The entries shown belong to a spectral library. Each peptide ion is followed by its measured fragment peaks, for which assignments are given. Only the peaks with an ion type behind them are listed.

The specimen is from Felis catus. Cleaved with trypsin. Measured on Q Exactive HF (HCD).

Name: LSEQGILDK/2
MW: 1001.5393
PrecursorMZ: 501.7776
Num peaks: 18
84.04 7 immonium E-H2O
84.08 8 immonium K-NH3
86.10 100 immonium L/I
101.07 7 immonium Q
102.06 9 immonium E
129.10 13 y1-H2O
130.09 7 y1-NH3
147.11 15 y1
173.13 19 a2
183.11 7 b2-H2O
201.12 10 b2
244.13 4 y2-H2O
262.14 8 y2
375.22 10 y3
545.33 7 y5
802.44 5 y7
803.44 5 y7 isotope
889.46 7 y8
Reliability: 0.99

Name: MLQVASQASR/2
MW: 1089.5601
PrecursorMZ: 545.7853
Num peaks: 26
84.05 48 immonium Q-NH3
86.10 97 immonium L/I
101.07 90 immonium Q
104.05 43 immonium M
131.08 5 AS-CO internal
158.09 14 y1-NH3
159.08 10 AS internal
171.11 15 VA internal
175.12 74 y1
200.14 21 QV-CO internal
217.14 100 a2
228.13 10 QV internal
242.15 26 LQ internal
245.13 26 b2
262.15 5 y2
287.13 4 ASQ internal
316.16 4 y3-NH3
333.19 13 y3
373.19 28 b3
414.72 30 y8-H2O 2+
461.25 6 y4
548.28 35 y5
619.32 86 y6
718.38 63 y7
829.41 16 b8
846.44 43 y8
Reliability: 0.99

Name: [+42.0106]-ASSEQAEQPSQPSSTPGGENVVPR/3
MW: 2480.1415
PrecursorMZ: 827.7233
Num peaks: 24
175.12 14 y1
183.08 12 b2-H2O
186.12 11 y3 2+
201.09 20 b2
270.11 28 b3-H2O
272.17 30 y2
288.12 12 b3
295.14 29 QPS-H2O internal
311.14 11 EQA-H2O internal
313.15 32 QPS internal
329.15 22 EQA internal
337.15 11 EQP-H2O internal
345.14 9 SEQ internal
355.16 25 EQP internal
399.15 32 b4-H2O
400.18 13 SQPS internal
417.16 18 b4
454.23 14 y9-NH3 2+
462.75 26 y9 2+
545.22 10 b5
584.35 13 y5
616.26 23 b6
924.49 100 y9
1296.65 59 y13
Reliability: 0.99

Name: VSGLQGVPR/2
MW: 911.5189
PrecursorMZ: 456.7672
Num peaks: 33
70.07 36 immonium P
72.08 100 immonium V
84.05 3 immonium Q-NH3
86.10 60 immonium L/I
101.07 10 immonium Q
112.09 3 immonium R-NH3
143.12 13 GL-CO internal
145.06 2 SG internal
158.09 3 y1-NH3
159.11 22 a2
169.10 4 b2-H2O
171.11 6 GL internal
175.12 16 y1
186.09 2 QG internal
187.11 14 b2
226.12 21 b3-H2O
240.13 3 SGL-H2O internal
242.15 3 LQ internal
244.13 11 b3
255.15 21 y2-NH3
258.14 5 SGL internal
272.17 23 y2
278.66 2 y5 2+
285.16 3 QGV internal
299.17 4 GLQ internal
371.24 2 y3
398.24 2 LQGV internal
428.26 38 y4
539.29 10 y5-NH3
556.32 32 y5
669.40 3 y6
726.43 19 y7
813.46 21 y8
Reliability: 0.99